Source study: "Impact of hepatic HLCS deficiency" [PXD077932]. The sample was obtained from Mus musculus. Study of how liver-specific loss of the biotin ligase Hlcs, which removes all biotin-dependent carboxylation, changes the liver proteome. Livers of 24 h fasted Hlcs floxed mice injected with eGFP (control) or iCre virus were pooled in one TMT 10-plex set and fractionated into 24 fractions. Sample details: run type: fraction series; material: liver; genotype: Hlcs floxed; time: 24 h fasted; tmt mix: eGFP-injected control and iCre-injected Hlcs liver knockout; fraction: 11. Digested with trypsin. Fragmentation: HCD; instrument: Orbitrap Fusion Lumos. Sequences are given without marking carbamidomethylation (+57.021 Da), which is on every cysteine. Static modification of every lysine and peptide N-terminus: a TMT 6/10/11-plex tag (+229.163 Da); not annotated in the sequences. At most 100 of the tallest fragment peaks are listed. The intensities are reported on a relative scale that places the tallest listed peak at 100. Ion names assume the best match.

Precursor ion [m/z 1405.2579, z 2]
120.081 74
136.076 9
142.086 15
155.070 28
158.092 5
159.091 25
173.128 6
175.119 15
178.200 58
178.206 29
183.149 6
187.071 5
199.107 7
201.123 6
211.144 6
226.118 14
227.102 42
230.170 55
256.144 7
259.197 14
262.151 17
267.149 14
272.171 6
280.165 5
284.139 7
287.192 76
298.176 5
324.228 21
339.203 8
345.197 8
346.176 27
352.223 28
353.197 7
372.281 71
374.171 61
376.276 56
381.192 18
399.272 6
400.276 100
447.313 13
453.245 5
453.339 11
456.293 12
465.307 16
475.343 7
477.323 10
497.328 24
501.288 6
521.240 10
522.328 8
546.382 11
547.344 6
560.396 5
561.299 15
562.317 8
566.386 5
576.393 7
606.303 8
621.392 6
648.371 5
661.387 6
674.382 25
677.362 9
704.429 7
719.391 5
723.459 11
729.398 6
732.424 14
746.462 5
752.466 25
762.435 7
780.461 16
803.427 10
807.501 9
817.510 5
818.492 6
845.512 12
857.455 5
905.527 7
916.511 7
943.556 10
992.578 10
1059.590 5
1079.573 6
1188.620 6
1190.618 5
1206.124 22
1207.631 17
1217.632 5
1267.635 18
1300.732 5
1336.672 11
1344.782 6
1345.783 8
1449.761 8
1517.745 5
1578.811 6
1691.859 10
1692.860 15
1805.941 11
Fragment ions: 136.076 is imm(Y); 158.092 is y1-NH3; 159.091 is imm(W); 175.119 is y1; 230.170 is whole tag; 259.197 is a1; 262.151 is y2; 287.192 is b1; 339.203 is internal PQL; 372.281 is a2; 374.171 is y3-NH3; 381.192 is internal PPW; 400.276 is b2; 453.245 is internal PQLN; 497.328 is b3; 561.299 is y5; 606.303 is internal PPWPQ; 674.382 is y6; 719.391 is internal PPWPQL; 752.466 is a5; 780.461 is b5; 803.427 is y7; 916.511 is y8; 1079.573 is y9; 1207.631 is y10; 1336.672 is y11; 1449.761 is y12; 1691.859 is y14; 1692.860 is y14 13C
Possible sequences:
* GLPPWPQLNQLEQYLEIGLESR - 99%
Modified residues: only the fixed ones; Formula: C126[13C]4H202N31[15N]O37; Precursor error: -0.0 ppm; Explained intensity: 44%; Backbone bonds with an ion: 15 of 21; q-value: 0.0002; Source protein: Carboxylesterase 3B (Ces3b, Q8VCU1); Position in protein: 513-534; Species: Mus musculus; Order not fixed by the main ion series: P4-W5, P6-L8, N9-Q10, G18-E20